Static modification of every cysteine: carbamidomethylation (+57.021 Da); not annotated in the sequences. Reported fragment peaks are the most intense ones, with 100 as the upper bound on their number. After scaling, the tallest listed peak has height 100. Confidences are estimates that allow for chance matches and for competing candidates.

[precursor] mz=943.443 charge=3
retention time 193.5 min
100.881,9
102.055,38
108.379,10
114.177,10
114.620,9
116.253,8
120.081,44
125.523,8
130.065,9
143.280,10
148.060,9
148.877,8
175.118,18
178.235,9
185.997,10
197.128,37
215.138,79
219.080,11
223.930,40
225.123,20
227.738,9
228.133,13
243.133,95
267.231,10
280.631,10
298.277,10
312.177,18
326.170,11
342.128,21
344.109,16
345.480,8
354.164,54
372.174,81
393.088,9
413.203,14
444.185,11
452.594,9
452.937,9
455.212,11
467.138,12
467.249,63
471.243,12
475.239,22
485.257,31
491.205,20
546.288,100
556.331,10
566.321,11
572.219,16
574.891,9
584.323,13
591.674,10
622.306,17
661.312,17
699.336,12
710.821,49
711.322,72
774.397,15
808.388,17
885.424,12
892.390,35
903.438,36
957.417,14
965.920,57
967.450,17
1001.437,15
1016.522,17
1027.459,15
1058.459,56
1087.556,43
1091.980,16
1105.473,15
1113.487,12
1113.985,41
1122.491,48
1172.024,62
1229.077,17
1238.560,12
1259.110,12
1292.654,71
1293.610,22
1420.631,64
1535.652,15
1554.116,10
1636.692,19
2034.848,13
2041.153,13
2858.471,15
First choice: ELELVQNAFFTDPNDQSAWFYHR as its M+1 isotope [very likely]
Elemental formula: C130H179N33O39 | Calculated mass: 2826.3038 Da | Protein: Geranylgeranyl transferase type-2 subunit alpha (RABGGTA, Q92696) | Stretches of unproven order: E1-L2, P13-A18
Peak annotations:
m/z 243.13: b2
m/z 372.17: b3
m/z 215.14: a2
m/z 711.32: y11++ isotope
m/z 1292.65: b11
m/z 1420.63: y11
m/z 467.25: b4-H2O
m/z 1172.02: y19++
m/z 965.92: y15++
m/z 1058.46: y17++
m/z 354.16: b3-H2O
m/z 710.82: y11++
m/z 1122.49: y18++
m/z 120.08: Imm-F
m/z 1113.99: y18-NH3++
m/z 102.06: a1
m/z 892.39: y14++
m/z 485.26: b4
m/z 475.24: y3
m/z 225.12: b2-H2O
m/z 1636.69: y13
m/z 312.18: y2
m/z 175.12: y1
m/z 808.39: y5
m/z 622.31: y4
m/z 1535.65: y12
m/z 1001.44: y16++
m/z 957.42: y15-NH3++
m/z 584.32: b5
m/z 228.13: internal-VQ
m/z 1113.49: y18-H2O++
m/z 566.32: b5-H2O
m/z 556.33: a5

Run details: The sample is from Homo sapiens. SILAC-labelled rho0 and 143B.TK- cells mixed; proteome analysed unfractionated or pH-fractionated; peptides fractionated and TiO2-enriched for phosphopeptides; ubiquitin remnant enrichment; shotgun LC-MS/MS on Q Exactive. Conditions of this sample: material: cells; strain: 143B.TK- and its rho0 derivative (mixed); method: SILAC labelling, Q Exactive; silac mix: rho0 cells versus parental 143B.TK- cells; fraction: pH 3. The digestion used trypsin. Method used for fragmentation: HCD.